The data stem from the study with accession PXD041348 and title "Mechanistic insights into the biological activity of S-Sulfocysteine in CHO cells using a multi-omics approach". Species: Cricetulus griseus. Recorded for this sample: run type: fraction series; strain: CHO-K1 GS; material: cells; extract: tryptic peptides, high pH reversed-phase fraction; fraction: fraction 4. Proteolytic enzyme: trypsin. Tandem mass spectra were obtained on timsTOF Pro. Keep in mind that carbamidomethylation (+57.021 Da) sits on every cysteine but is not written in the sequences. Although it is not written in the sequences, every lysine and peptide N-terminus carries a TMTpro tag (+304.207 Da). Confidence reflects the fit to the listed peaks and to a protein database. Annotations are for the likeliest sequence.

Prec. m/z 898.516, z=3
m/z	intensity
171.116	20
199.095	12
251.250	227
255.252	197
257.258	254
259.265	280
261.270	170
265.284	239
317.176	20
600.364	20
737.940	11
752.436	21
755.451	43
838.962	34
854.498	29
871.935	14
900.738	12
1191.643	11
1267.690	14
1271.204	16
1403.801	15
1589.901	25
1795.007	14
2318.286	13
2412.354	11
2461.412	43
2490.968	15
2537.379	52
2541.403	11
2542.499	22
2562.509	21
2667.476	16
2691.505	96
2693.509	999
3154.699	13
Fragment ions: {"1191.643": "y9", "600.364": "b5^2", "1403.801": "b7", "1589.901": "b9", "838.962": "b10^2", "2461.412": "b15", "2542.499": "b16-H2O", "2693.509": "p"}
Proposed sequence: FKMPSFGVSSPGKPTVD
Certainty: good
Formula: C105[13C]21H200N22[15N]6O33S; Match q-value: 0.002; From protein: Protein AHNAK2 isoform X2 (Ahnak2, A0A9J7FZR3); Organism: Cricetulus griseus; Precursor neutral mass: 2692.526 Da; Order taken from the database: F1-S5, F6-G7, P11-T15, V16-D17